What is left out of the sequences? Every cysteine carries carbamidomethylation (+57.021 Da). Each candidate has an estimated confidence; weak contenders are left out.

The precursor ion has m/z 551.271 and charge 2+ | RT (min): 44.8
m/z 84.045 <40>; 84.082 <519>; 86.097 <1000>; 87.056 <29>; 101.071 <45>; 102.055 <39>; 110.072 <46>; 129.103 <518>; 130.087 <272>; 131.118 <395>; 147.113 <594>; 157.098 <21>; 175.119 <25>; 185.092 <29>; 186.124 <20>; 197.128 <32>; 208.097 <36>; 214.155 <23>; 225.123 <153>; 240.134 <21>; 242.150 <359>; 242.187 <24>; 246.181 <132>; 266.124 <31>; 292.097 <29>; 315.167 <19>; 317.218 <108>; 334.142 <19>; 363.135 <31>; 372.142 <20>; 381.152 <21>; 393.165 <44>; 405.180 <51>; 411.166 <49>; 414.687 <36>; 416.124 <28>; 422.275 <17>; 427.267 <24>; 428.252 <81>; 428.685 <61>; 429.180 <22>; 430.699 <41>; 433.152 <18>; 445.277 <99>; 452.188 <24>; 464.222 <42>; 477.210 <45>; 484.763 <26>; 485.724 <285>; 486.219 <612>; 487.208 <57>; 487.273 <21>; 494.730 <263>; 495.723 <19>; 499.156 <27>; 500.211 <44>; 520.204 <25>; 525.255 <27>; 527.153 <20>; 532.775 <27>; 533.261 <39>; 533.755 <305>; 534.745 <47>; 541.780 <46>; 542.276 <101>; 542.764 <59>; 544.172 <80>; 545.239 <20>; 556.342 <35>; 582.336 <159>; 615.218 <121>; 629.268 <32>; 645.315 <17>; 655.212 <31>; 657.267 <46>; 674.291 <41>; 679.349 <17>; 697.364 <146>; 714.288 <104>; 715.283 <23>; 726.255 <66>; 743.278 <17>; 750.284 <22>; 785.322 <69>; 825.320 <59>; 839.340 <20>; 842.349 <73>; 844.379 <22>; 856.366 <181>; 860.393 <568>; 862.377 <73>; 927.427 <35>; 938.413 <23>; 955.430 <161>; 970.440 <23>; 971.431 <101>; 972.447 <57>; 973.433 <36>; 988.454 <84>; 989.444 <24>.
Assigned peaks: {"y1 +K": 147.113, "y2 +V": 246.181, "y3 +A": 317.218, "y4 +Q": 445.277, "y5 +H": 582.336, "y6 +D": 697.364, "y7 +M[Dioxidation]": 860.393, "y7++": 430.699, "y8 +Q": 988.454, "y8++": 494.730, "b2 +LQ": 242.150, "b3 +M[Dioxidation]": 405.180, "b4 +D": 520.204, "b5 +H": 657.267, "b6 +Q": 785.322, "b6++": 393.165, "b7 +A": 856.366, "b7++": 428.685, "b8 +V": 955.430, "y1-H2O": 129.103, "y1-NH3": 130.087, "y4-H2O": 427.267, "y4-NH3": 428.252, "y6-H2O": 679.349, "y8-H2O": 970.440, "y8-NH3": 971.431, "y8-H2O++": 485.724, "y8-NH3++": 486.219, "b2-NH3": 225.123, "b7-NH3": 839.340, "a2": 214.155, "a5": 629.268, "p-NH3++": 542.764, "internal-HQ": 266.124, "internal-QM[Dioxidation]": 292.097, "internal-DHQ": 381.152, "internal-M[Dioxidation]DH": 416.124, "internal-DHQA": 452.188, "immonium Q-NH3": 84.045, "immonium K-NH3": 84.082, "immonium L/I": 86.097, "immonium Q": 101.071, "immonium H": 110.072}
Proposed peptides: {"LQM[Dioxidation]DHQAVK": "90%"}
Mods: dioxidation on M3 | Chemical formula: C45H76N14O16S | Monoisotopic mass: 1100.5284 Da | Bond coverage: 8 of 8 | Organism: Saccharomyces cerevisiae | Observed mass: 1100.527 Da

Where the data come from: In terms of species, the sample is from Saccharomyces cerevisiae. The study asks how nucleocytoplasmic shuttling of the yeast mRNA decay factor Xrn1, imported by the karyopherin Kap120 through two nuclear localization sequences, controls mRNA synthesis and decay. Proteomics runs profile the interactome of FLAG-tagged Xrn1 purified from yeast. Conditions of this sample: treatment: anti-FLAG pull-down (bait Xrn1-FLAG); extract: SDS-PAGE in-gel tryptic digest. Enzyme: trypsin. The instrument was Q Exactive, and the fragmentation method was HCD.